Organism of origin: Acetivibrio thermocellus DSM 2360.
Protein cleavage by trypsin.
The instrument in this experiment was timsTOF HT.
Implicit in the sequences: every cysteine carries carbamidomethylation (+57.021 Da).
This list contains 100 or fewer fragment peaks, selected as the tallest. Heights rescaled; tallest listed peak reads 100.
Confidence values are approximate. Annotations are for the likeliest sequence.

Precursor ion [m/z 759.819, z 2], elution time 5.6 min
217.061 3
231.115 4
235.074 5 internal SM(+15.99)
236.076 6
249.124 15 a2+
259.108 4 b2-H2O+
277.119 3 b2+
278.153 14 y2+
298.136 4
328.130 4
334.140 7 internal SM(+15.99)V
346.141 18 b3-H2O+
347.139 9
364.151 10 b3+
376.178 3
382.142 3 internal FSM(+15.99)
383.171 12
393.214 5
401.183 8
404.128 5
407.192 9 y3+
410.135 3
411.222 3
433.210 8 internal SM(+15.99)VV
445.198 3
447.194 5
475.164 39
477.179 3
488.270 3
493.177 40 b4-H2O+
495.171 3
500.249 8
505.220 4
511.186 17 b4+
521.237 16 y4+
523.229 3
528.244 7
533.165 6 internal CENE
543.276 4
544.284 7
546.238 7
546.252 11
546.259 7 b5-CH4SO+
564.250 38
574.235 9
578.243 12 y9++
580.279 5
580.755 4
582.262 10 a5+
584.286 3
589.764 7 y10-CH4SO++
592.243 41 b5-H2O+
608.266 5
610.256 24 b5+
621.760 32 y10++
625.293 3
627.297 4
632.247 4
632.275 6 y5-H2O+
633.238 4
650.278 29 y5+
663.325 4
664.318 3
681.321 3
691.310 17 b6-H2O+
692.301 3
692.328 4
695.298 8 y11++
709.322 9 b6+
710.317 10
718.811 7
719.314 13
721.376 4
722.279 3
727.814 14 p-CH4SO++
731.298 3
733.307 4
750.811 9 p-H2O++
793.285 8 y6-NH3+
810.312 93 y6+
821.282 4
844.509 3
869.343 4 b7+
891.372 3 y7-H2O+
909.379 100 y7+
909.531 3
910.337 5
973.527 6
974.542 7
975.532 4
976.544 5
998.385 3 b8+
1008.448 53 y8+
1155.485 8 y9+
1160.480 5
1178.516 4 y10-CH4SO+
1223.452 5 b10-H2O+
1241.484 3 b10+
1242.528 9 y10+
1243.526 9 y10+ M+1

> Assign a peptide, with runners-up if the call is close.
EFSM(+15.99)VVCENEMK
P(correct): 99%

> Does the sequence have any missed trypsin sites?
None.

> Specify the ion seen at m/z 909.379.
That peak, m/z 909.379, is y7+: the last 7 residues (VCENEMK), charge 1+.